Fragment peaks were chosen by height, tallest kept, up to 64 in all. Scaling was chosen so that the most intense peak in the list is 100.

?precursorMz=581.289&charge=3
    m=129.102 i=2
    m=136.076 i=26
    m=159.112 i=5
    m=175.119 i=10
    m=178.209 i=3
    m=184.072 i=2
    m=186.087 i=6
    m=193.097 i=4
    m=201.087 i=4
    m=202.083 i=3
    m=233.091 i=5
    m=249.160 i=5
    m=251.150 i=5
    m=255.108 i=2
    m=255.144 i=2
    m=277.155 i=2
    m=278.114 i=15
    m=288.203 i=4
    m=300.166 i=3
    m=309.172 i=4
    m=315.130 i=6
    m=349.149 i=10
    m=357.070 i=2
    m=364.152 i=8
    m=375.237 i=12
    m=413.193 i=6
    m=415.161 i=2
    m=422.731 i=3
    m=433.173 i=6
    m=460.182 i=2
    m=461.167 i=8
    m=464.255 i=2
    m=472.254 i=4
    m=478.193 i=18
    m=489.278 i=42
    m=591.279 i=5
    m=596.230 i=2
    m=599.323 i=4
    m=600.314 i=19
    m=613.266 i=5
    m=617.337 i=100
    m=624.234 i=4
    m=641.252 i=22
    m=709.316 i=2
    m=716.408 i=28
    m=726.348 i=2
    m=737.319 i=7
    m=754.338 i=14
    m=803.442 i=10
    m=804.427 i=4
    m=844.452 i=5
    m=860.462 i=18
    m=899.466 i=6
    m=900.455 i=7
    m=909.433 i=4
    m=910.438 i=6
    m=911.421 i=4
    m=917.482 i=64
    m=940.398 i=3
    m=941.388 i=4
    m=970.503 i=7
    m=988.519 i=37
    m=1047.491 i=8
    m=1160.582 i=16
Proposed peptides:
1. YNAEYIAGGSVQNSLR (99%)
Chemical formula: C75H116N22O26
Explained intensity: 83%
Bond coverage: 14 of 15
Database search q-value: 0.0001
Protein's organism: Trichoplusia ni
Stretches of unproven order: Y1-N2
Ions assigned:
617.337,y5
917.482,y9
489.278,y4
988.519,y10
716.408,y6
136.076,Imm-Y
641.252,b5
600.314,y5-NH3
860.462,y8
478.193,b4
278.114,b2
754.338,b6
375.237,y3
175.119,y1
349.149,b3
803.442,y7
461.167,b4-NH3
364.152,internal-AEY
900.455,y9-NH3
737.319,b6-NH3
970.503,y10-H2O
186.087,internal-NA
899.466,y9-H2O
315.130,internal-NAE
249.160,internal-YI-CO
613.266,a5
599.323,y5-H2O
288.203,y2
309.172,y5(2+)
624.234,b5-NH3
472.254,y4-NH3
201.087,internal-AE
300.166,y5-H2O(2+)
202.083,internal-NS
726.348,a6
277.155,internal-YI
184.072,internal-NS-H2O
460.182,b4-H2O

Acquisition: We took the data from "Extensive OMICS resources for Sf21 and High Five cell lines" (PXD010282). The study's record names Spodoptera frugiperda and Trichoplusia ni. Conditions of this sample: strain: High Five; material: cells; extract: tryptic peptides, high pH reversed-phase prefractionated; method: MaxQuant Andromeda peak list, HCD FTMS. Digestion: trypsin. Where isotope peaks gave a fragment's charge, it was converted to its singly charged m/z.